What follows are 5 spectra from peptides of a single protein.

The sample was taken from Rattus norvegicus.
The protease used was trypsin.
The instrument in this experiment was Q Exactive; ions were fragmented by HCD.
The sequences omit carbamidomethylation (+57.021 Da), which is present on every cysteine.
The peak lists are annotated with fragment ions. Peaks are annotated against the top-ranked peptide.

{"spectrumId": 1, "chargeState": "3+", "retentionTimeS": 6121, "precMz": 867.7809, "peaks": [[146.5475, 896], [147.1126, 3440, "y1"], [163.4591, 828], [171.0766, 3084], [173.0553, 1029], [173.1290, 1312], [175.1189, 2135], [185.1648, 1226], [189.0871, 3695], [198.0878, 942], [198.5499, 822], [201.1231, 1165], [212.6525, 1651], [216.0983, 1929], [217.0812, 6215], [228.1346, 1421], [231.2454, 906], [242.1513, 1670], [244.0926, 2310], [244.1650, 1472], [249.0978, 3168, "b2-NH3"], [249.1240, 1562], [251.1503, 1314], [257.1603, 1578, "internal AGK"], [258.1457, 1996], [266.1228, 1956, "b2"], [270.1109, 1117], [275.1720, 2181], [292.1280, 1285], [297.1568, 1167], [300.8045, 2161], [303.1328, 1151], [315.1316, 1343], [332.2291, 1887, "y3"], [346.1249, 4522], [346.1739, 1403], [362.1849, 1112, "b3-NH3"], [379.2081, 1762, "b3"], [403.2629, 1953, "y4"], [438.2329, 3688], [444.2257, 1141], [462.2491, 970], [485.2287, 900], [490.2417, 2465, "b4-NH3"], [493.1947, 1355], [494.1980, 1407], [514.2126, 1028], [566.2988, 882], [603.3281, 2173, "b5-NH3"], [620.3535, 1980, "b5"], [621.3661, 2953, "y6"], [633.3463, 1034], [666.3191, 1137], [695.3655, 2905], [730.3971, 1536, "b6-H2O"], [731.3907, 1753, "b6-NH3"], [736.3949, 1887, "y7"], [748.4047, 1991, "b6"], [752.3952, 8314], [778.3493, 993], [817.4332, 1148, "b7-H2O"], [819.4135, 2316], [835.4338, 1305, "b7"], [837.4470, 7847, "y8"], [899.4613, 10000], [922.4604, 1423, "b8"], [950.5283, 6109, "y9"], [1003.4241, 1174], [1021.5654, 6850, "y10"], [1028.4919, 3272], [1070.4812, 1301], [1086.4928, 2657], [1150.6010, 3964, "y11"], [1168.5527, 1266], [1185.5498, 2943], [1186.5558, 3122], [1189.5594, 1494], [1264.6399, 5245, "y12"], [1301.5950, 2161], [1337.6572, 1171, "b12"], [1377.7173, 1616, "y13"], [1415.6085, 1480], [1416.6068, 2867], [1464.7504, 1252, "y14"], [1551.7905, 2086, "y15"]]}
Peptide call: QHLQIQSSQSSLNEAITDFAAGKK (prob. 0.99)

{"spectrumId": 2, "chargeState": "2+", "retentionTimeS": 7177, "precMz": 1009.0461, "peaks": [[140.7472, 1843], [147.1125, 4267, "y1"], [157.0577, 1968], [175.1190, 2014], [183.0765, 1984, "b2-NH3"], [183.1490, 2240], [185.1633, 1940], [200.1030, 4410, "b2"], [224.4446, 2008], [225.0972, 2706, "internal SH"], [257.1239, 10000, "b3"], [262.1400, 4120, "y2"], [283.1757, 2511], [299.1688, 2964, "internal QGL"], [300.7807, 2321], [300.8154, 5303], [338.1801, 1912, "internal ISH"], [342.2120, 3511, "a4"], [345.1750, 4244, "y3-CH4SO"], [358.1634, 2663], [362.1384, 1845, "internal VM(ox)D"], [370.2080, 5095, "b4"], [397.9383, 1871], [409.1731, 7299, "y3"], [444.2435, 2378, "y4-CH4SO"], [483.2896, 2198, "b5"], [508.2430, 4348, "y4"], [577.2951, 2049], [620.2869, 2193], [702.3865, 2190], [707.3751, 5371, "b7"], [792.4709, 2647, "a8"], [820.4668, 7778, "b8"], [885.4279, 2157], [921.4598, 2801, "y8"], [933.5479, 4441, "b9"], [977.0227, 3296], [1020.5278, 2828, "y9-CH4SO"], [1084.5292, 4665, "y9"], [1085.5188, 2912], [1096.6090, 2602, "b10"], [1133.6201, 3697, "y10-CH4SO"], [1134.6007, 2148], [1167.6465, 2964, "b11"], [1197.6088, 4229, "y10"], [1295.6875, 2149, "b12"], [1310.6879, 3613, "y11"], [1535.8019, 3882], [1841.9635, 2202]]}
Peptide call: AQGLISHIIYAQTLVM(ox)DK (prob. 0.99)

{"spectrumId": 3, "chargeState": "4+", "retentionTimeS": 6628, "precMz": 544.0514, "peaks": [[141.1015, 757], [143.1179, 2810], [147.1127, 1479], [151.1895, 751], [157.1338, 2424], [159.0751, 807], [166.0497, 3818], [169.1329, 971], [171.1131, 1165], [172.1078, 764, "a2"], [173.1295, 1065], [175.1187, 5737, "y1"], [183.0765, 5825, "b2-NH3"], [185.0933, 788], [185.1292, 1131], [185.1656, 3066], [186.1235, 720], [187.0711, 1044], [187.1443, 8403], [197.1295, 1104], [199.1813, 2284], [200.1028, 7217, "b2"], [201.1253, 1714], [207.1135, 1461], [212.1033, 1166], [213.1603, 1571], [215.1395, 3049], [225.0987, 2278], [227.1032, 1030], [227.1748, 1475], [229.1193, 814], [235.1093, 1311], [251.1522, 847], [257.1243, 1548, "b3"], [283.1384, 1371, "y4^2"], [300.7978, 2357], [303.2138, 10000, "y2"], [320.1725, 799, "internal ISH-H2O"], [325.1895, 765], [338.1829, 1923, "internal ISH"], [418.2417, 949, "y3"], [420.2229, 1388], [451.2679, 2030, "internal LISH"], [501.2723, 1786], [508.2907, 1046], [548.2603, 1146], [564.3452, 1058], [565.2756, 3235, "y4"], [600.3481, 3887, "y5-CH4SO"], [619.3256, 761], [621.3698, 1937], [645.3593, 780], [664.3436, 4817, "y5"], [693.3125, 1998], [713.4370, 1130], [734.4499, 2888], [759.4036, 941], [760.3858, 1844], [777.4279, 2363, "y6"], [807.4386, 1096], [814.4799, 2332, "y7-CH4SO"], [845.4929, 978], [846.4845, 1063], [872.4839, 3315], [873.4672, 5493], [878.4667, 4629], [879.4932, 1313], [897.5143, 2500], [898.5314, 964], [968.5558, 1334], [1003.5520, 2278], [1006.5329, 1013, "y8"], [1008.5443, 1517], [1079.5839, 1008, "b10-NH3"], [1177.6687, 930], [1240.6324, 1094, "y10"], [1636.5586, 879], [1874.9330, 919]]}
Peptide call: AQGLISHIIYAQTLVM(ox)DKR (prob. 0.99)

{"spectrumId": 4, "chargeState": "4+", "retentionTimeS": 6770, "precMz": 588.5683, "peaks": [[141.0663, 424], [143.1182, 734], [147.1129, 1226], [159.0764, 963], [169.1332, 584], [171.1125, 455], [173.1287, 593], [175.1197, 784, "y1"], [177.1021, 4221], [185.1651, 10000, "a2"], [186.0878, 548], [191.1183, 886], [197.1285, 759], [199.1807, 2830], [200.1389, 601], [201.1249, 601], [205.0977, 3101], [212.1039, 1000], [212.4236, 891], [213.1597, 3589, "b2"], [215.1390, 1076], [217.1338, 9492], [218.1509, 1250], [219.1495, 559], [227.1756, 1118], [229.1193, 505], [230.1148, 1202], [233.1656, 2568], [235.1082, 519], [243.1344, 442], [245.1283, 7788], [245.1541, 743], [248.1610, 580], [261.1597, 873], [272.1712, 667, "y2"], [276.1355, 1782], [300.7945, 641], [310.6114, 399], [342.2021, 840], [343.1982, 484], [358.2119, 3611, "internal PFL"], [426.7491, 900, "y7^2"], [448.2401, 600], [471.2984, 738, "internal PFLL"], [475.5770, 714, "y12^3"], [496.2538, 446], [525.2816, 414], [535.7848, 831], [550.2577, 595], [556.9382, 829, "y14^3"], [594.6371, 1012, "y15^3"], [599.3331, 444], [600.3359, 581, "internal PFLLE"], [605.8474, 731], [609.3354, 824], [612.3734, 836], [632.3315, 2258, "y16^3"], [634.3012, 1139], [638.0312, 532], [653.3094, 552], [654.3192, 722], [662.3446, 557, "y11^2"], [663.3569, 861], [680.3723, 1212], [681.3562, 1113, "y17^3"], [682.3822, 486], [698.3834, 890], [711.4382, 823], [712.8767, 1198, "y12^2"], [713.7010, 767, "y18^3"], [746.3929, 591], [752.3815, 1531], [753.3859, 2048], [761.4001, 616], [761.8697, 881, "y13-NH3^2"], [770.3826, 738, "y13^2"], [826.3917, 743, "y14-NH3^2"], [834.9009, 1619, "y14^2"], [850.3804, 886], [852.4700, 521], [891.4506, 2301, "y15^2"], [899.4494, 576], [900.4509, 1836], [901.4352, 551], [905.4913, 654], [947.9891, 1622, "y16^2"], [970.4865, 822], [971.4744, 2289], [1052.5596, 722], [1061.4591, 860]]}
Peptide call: LVPFLLEDTENLDRNPGRPR (prob. 0.99)

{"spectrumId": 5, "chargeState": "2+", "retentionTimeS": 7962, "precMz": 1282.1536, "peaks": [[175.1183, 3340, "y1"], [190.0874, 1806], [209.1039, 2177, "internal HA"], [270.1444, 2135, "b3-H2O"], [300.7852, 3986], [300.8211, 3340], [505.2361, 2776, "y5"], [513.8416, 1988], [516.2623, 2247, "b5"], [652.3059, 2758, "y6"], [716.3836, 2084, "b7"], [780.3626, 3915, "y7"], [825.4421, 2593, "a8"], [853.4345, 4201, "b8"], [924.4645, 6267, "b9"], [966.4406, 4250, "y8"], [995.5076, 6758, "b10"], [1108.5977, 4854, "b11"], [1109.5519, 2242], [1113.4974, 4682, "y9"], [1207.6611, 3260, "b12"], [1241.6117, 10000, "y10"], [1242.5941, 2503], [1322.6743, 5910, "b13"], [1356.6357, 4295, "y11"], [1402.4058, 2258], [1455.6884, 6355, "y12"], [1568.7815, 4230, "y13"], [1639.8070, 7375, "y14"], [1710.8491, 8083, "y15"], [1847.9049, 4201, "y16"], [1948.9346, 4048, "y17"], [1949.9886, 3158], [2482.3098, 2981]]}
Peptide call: LSSLDVTHAALVDKFWQFGGSER (prob. 0.99)

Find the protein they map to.
Glycine N-acyltransferase-like protein (Glyatl1, B1H250).

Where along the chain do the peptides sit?
QHLQIQSSQSSLNEAITDFAAGKK (99-122), LVPFLLEDTENLDRNPGRPR (142-161), LSSLDVTHAALVDKFWQFGGSER (170-192), AQGLISHIIYAQTLVMDK (239-256), AQGLISHIIYAQTLVMDKR (239-257).

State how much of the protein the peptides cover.
Together they cover 86 out of 296 residues (29%).